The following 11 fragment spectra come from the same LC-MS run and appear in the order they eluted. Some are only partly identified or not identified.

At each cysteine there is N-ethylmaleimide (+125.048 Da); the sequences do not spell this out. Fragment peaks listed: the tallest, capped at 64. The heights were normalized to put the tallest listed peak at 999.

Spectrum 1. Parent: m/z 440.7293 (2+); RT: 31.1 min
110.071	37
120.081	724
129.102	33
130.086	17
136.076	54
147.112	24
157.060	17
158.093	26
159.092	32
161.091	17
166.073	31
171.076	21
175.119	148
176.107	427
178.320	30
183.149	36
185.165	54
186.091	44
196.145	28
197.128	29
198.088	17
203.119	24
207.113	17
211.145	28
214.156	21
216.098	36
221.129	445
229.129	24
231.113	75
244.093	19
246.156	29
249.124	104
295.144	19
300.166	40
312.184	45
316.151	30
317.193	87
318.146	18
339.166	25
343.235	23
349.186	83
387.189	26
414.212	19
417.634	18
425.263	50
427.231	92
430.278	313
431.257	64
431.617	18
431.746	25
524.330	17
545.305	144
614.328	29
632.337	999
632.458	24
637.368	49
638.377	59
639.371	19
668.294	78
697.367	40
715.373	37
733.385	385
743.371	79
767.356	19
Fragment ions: y1 175.119; y2 246.156; y3 317.193; y4 430.278; y5 545.305; y6 632.337; y7 733.385; b2 249.124; y1-NH3 158.093; y2-NH3 229.129; y3-NH3 300.166; y6-H2O 614.328; y7-H2O 715.373; b2-H2O 231.113; b3-H2O 318.146; a2 221.129; int. SDL 316.151; int. SDLA 387.189; Imm-F 120.081
First choice: FTSDLAAR (confidence 0.99)
Mass error: -1.1 ppm; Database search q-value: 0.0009

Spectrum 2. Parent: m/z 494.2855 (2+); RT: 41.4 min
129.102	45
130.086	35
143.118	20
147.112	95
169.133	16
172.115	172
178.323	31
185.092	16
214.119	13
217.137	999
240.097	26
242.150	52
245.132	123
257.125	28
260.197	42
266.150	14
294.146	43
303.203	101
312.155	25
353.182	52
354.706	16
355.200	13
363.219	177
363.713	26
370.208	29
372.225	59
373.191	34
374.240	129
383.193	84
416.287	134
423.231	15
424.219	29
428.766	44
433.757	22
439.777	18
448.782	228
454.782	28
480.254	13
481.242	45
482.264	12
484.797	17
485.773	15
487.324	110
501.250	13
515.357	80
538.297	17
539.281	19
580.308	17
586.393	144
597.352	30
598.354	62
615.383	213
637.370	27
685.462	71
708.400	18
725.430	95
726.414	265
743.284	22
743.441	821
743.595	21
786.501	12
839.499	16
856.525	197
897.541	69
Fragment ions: y1 147.112; y3 303.203; y4 374.240; y5 487.324; y6 615.383; y7 743.441; y7++ 372.225; y8 856.525; y8++ 428.766; b2 245.132; b3 373.191; b4 501.250; y1-H2O 129.102; y1-NH3 130.086; y6-NH3 598.354; y7-NH3 726.414; y7-NH3++ 363.713; y8-NH3 839.499; a2 217.137; p-NH3++ 485.773; int. IQ 242.150; int. QQ 257.125; int. IQQ 370.208
First choice: MIQQLAGVK (confidence 0.99)
Mass error: -1.9 ppm; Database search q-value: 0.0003

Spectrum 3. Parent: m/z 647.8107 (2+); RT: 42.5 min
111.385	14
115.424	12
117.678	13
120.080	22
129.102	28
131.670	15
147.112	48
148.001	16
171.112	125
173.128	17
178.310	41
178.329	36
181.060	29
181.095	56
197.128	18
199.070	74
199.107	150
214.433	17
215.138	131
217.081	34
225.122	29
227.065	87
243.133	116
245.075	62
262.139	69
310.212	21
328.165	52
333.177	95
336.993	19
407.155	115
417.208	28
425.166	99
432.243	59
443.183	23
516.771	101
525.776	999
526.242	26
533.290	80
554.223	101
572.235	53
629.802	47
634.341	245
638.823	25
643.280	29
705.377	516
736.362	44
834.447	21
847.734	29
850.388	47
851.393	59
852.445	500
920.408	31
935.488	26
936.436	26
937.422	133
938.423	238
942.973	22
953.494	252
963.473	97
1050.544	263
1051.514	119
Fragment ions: y1 147.112; y2 262.139; y3 333.177; y4 432.243; y5 533.290; y6 634.341; y7 705.377; y8 852.445; y9 953.494; y10 1050.544; y10++ 525.776; b2 245.075; y1-H2O 129.102; y9-H2O 935.488; y10-H2O++ 516.771; b2-H2O 227.065; b4-H2O 425.166; b5-H2O 572.235; a2 217.081; int. VA 171.112; int. PT-H2O 181.095; int. PT 199.107; Imm-F 120.080
First choice: EDPTFATTVADK (confidence 0.99)
Mass error: -1.6 ppm; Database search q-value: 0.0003

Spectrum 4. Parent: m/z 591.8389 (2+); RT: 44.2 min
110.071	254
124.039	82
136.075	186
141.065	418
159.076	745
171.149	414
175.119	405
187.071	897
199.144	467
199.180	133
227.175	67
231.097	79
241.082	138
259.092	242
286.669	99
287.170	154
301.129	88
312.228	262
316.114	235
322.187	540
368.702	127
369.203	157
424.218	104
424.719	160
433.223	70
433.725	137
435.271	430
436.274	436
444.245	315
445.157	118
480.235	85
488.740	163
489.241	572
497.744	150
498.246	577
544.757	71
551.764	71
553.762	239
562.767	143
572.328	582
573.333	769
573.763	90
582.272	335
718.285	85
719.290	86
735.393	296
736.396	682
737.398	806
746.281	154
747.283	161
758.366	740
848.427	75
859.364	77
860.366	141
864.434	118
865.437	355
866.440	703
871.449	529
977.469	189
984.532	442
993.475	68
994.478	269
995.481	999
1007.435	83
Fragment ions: y4 444.245; y7 758.366; y8 871.449; y9 984.532; b2 199.144; b3 312.228; a2 171.149
First choice: VVILGEQPAEK (confidence 0.90)
Mass error: -2.0 ppm; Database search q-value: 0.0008

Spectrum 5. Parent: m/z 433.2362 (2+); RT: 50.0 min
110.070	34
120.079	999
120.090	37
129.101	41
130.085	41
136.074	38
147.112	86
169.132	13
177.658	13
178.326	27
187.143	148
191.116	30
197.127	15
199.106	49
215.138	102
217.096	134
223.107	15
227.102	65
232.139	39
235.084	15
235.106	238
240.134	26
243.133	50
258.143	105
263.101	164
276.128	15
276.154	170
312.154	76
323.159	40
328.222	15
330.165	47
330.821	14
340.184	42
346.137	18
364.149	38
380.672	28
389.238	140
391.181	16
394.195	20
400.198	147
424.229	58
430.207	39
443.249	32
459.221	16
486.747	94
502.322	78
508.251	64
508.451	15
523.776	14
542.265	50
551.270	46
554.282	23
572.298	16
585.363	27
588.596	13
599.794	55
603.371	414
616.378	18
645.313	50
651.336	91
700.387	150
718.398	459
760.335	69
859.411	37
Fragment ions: y1 147.112; y2 276.154; y3 389.238; y4 502.322; y5 603.371; y6 718.398; b2 263.101; b3 364.149; y1-H2O 129.101; y1-NH3 130.085; y2-H2O 258.143; y5-H2O 585.363; y6-H2O 700.387; b3-H2O 346.137; b4-H2O 459.221; b5-H2O 572.298; a2 235.106; p-H2O++ 424.229; int. TL-CO 187.143; int. TL-H2O 197.127; int. TL 215.138; int. IE 243.133; int. DTL-H2O 312.154; int. TLI 328.222; int. DTL 330.165; int. DTLI 443.249; Imm-F 120.079
First choice: FDTLIEK (confidence 0.50); FDTLLEK (confidence 0.50)
Leucine and isoleucine cannot be told apart here.

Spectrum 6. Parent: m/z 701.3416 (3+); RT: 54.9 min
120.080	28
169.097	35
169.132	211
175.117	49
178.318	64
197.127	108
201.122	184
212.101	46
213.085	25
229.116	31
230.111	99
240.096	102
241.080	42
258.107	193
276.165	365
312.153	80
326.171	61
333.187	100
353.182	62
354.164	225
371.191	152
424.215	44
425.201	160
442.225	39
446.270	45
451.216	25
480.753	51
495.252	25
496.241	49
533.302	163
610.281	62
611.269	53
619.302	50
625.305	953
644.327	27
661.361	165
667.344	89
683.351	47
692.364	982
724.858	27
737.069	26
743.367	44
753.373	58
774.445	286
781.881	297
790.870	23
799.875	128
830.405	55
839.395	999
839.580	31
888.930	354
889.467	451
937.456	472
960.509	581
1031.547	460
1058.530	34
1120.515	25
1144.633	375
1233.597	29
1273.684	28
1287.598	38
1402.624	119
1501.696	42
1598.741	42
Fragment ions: y1 175.117; y2 276.165; y7 743.367; y12++ 667.344; y13++ 724.858; y14++ 753.373; y15++ 781.881; y16++ 839.395; y17++ 888.930; y18++ 937.456; y18+++ 625.305; b2 229.116; b3 326.171; a2 201.122; int. PVD 312.153; int. PAPS 353.182
First choice: DLPVDGGDYLSARPAPSDTR (confidence 0.99)
Mass error: -2.2 ppm; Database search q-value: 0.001
Another precursor seems to contribute: QELAADLQSLGTR/2 at m/z 701.37, with b2 258.107; y3 333.187; b3 371.191; b4 442.225; y4 446.270; y5 533.302; y6 661.361; y7 774.445; y8 889.467; y9 960.509; y10 1031.547; y11 1144.633

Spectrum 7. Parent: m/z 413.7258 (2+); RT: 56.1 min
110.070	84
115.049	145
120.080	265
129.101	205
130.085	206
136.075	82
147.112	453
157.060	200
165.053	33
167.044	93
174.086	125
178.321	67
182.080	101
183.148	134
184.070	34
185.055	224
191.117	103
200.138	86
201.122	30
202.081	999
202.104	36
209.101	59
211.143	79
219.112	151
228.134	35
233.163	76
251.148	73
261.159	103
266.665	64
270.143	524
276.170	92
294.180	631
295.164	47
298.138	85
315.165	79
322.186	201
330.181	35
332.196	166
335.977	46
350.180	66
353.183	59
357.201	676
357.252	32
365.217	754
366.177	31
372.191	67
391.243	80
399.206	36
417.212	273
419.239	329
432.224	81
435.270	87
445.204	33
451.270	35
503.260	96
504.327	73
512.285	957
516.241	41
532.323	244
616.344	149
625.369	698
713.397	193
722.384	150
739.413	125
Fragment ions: y1 147.112; y2 294.180; y3 365.217; y4 512.285; y5 625.369; y6 739.413; b2 202.081; b3 315.165; y1-H2O 129.101; y1-NH3 130.085; y2-H2O 276.170; y6-NH3 722.384; b2-H2O 184.070; b2-NH3 185.055; b3-NH3 298.138; b4-NH3 445.204; b5-NH3 516.241; a2 174.086; int. FA-CO 191.117; int. NI-CO 200.138; int. FA 219.112; int. NI 228.134; int. IF-CO 233.163; int. IF 261.159; int. IFA 332.196; int. FAF 366.177; Imm-F 120.080
First choice: SNIFAFK (confidence 0.99)
Mass error: -1.7 ppm; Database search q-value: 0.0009

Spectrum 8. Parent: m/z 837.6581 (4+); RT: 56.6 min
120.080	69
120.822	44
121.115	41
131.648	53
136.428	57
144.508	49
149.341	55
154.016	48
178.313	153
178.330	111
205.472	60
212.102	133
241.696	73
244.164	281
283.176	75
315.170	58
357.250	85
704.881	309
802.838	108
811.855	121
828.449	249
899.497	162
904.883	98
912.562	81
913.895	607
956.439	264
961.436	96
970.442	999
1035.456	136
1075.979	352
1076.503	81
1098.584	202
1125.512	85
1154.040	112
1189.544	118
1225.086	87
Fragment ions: y2 244.164; y3 357.250; y7 828.449; y8 899.497; y11 1098.584; y15++ 704.881; b10 1035.456; b17++ 811.855; b19++ 913.895; b20++ 970.442; b23++ 1075.979; b24++ 1125.512; b25++ 1154.040; b26++ 1189.544; b27++ 1225.086; b17-H2O++ 802.838; b19-H2O++ 904.883; b20-H2O++ 961.436; int. PGG 212.102; Imm-F 120.080
First choice: VSSSSGHQHQPSGAMGSFGLPGGVGAAASQQQLPK (confidence 0.90)
Mass error: -2.4 ppm; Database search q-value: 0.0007; From protein: DIS3-like exonuclease 2 (FGENESH: predicted gene_11.273, A0A0K3CRX3)

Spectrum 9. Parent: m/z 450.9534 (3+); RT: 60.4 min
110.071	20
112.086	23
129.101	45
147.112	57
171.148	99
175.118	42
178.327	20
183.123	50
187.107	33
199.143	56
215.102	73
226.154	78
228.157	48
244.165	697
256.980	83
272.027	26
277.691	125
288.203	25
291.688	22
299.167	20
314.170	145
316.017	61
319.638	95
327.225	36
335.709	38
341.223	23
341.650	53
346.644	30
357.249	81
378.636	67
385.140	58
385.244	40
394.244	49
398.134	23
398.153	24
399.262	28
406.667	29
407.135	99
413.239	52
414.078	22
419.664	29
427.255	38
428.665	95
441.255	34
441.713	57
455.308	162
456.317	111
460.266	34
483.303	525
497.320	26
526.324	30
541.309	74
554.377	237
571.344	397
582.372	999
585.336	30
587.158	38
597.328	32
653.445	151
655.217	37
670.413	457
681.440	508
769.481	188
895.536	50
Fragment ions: y1 147.112; y2 244.165; y3 357.249; y4 456.317; y5 571.344; y6 670.413; y6++ 335.709; y7 769.481; y7++ 385.244; b5 483.303; b6 582.372; b6++ 291.688; b7 681.440; b7++ 341.223; b9 895.536; y1-H2O 129.101; y2-H2O 226.154; a5 455.308; a6 554.377; a7 653.445; int. VV-CO 171.148; int. VD-CO 187.107; int. VV 199.143; int. VD 215.102; int. VVD 314.170; int. VVVD 413.239; int. VDVI 427.255; Imm-R-NH3 112.086
First choice: LRGGVVVVDVIPK (confidence 0.99)
Mass error: -0.8 ppm; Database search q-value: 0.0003

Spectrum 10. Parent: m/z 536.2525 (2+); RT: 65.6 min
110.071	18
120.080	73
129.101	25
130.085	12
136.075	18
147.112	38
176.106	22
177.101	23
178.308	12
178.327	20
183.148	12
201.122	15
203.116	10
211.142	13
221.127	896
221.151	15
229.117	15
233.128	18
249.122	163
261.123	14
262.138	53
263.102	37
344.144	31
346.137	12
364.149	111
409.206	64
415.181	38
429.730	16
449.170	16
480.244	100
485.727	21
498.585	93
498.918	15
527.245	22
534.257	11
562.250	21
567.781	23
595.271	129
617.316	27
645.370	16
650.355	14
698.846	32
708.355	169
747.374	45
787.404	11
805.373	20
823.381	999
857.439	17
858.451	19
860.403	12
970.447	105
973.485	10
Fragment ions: y1 147.112; y2 262.138; y3 409.206; y4 480.244; y5 595.271; y6 708.355; y7 823.381; y8 970.447; y8++ 485.727; b2 249.122; b3 364.149; y1-H2O 129.101; y1-NH3 130.085; y7-H2O 805.373; b3-H2O 346.137; a2 221.127; p-H2O++ 527.245; int. DL-CO 201.122; int. DL 229.117; int. FD 263.102; int. DLD 344.144; int. DLDA 415.181; Imm-F 120.080
First choice: TFDLDAFDK (confidence 0.99)
Mass error: -1.5 ppm; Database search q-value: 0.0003

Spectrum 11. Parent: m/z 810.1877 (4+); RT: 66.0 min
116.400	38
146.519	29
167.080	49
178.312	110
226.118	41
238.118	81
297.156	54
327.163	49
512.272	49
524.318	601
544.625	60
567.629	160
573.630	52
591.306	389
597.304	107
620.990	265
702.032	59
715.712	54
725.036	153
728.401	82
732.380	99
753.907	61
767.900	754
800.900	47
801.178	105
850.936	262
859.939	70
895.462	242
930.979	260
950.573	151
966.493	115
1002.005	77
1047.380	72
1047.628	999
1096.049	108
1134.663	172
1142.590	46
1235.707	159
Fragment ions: y9 950.573; y10 1047.628; y10++ 524.318; y11 1134.663; y12 1235.707; b6 728.401; b14++ 732.380; b15++ 767.900; b15+++ 512.272; b16+++ 544.625; b17++ 859.939; b17+++ 573.630; b18++ 895.462; b18+++ 597.304; b19++ 930.979; b19+++ 620.990; b20++ 966.493; b21++ 1002.005; b22+++ 702.032; b23++ 1096.049; b17-H2O++ 850.936; int. PQ 226.118; int. AAPS 327.163
First choice: RQDLSKPPQPSSAAAPSAAAATSPPVNPLAALR (confidence 0.90)
Mass error: -1.5 ppm; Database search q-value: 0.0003; From protein: protein-tyrosine-phosphatase (FGENESH: predicted gene_6.378, A0A0K3CGE1)

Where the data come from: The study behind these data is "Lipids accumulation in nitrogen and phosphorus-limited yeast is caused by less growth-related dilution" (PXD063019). The study covers Yarrowia lipolytica and Rhodotorula toruloides. Sample conditions: strain: IFO0880; material: cells; method: label-free data-dependent acquisition, Orbitrap Fusion Lumos. Proteins were subjected to digestion with trypsin. Acquired with HCD fragmentation.